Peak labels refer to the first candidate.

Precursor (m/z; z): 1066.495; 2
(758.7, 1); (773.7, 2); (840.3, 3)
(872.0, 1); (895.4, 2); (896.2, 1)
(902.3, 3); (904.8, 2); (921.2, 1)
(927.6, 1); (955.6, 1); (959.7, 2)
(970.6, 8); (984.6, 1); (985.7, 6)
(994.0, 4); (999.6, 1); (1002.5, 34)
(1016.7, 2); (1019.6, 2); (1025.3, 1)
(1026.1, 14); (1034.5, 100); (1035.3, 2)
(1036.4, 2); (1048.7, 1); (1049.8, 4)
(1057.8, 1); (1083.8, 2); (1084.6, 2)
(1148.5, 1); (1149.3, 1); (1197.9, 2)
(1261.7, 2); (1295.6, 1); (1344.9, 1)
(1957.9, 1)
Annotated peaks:
970.6  b16-H2O++
1049.8  y8
902.3  y7
1261.7  y10
984.6  b8
Proposed peptide: LM[+31.9898]EYGNMLVM[+15.9949]EQENVKR
Match probability: 0.20
Alternatives: LMEYGNM[+31.9898]LVM[+15.9949]EQENVKR 0.15

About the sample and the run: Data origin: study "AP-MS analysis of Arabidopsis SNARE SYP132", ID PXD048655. Sample source (organism): Arabidopsis thaliana. Conditions of this sample: material: plasma membrane fraction, GFP-trap co-immunoprecipitate. Digestion enzyme: trypsin. Setup: LTQ Orbitrap Elite, CID. Fragment tolerance: 0.5 m/z.